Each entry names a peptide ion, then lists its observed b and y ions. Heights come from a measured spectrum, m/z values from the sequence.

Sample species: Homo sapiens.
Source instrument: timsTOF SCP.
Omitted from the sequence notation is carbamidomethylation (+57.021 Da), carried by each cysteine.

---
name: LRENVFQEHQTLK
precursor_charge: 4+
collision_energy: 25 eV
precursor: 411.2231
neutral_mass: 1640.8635
masses: [1016.516, 883.463, 759.415, 755.405, 641.320, 626.362, 612.346, 577.291, 515.769, 513.278, 489.303, 442.235, 399.235, 378.206, 361.245, 270.192, 260.197]
heights: [14, 32, 29, 69, 46, 64, 49, 17, 64, 100, 65, 67, 53, 49, 53, 48, 26]
label: ["b8", "y7", "b6", "y6", "b10²⁺", "y5", "b5", "b9²⁺", "y8²⁺", "b4", "y4", "y7²⁺", "b3", "y6²⁺", "y3", "b2", "y2"]

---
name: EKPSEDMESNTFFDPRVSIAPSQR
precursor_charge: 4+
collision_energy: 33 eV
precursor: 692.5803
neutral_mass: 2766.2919
masses: [975.987, 946.382, 867.950, 817.340, 760.404, 758.416, 686.870, 686.299, 574.232, 555.823, 487.262, 442.230, 390.210]
heights: [27, 4, 27, 19, 76, 19, 38, 19, 49, 100, 19, 52, 26]
label: ["y17²⁺", "b8", "y15²⁺", "b7", "y13²⁺", "y7", "y12²⁺", "b6", "b10²⁺", "y10²⁺", "y4", "b4", "y3"]

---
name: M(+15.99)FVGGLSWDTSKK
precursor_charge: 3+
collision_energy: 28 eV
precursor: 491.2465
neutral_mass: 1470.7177
masses: [1078.553, 1021.531, 1009.445, 851.426, 764.394, 663.313, 589.314, 578.314, 463.287, 451.201, 426.217, 362.240, 275.208]
heights: [29, 13, 39, 40, 66, 49, 100, 49, 56, 72, 52, 38, 23]
label: ["y10", "y9", "b9", "y7", "y6", "b12²⁺", "y11²⁺", "y5", "y4", "b4", "y7²⁺", "y3", "y2"]

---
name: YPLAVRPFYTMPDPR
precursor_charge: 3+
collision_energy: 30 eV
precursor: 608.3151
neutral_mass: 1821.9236
masses: [1123.524, 1107.599, 944.535, 879.403, 830.437, 781.911, 776.387, 725.369, 716.340, 700.414, 689.850, 670.347, 604.827, 554.303, 544.313, 484.251, 472.771, 445.245, 374.207, 272.172]
heights: [16, 16, 35, 30, 33, 44, 26, 28, 16, 44, 40, 36, 35, 63, 19, 36, 33, 9, 42, 100]
label: ["y9", "b9", "b8", "y7", "y14²⁺", "y13²⁺", "b13²⁺", "y12²⁺", "y6", "b6", "y11²⁺", "b11²⁺", "b10²⁺", "b9²⁺", "b5", "y4", "b8²⁺", "b4", "b3", "y2"]

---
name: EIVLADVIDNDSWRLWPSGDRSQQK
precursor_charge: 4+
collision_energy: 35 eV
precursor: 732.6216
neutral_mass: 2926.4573
masses: [1094.530, 1037.988, 1002.496, 923.453, 905.444, 818.411, 646.363, 323.685, 243.134]
heights: [74, 82, 40, 36, 38, 89, 46, 100, 85]
label: ["y18²⁺", "y17²⁺", "y9", "y15²⁺", "y8", "y7", "y5", "y5²⁺", "b2"]

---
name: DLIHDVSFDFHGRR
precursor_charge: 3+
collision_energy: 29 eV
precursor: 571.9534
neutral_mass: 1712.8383
masses: [1120.565, 1042.484, 780.389, 770.371, 743.371, 693.357, 692.320, 686.829, 672.369, 663.809, 618.299, 595.280, 594.288, 560.786, 511.252, 479.261, 342.202, 336.688, 263.154, 229.118]
heights: [46, 26, 58, 21, 80, 36, 36, 100, 38, 48, 49, 5, 30, 28, 56, 52, 46, 86, 63, 63]
label: ["y9", "b9", "b7", "b13²⁺", "y12²⁺", "b6", "b12²⁺", "y11²⁺", "y5", "b11²⁺", "y10²⁺", "b10²⁺", "b5", "y9²⁺", "y8²⁺", "b4", "b3", "y5²⁺", "y4²⁺", "b2"]

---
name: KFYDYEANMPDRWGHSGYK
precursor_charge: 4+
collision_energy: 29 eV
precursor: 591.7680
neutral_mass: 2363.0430
masses: [963.415, 824.370, 759.849, 724.330, 717.324, 667.309, 648.310, 601.789, 554.261, 553.262, 454.230, 439.234, 359.166]
heights: [30, 27, 100, 39, 15, 70, 11, 65, 73, 68, 67, 56, 31]
label: ["y16²⁺", "y14²⁺", "y13²⁺", "y12²⁺", "b5", "y11²⁺", "y6", "y10²⁺", "b4", "y9²⁺", "y4", "b3", "b5²⁺"]

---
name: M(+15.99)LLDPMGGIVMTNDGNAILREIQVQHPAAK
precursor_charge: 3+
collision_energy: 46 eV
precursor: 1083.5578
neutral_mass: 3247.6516
masses: [1266.671, 944.458, 774.352, 717.331, 489.238, 386.240, 374.211]
heights: [44, 25, 25, 27, 88, 11, 100]
label: ["y24²⁺", "b9", "b7", "b6", "b4", "y4", "b3"]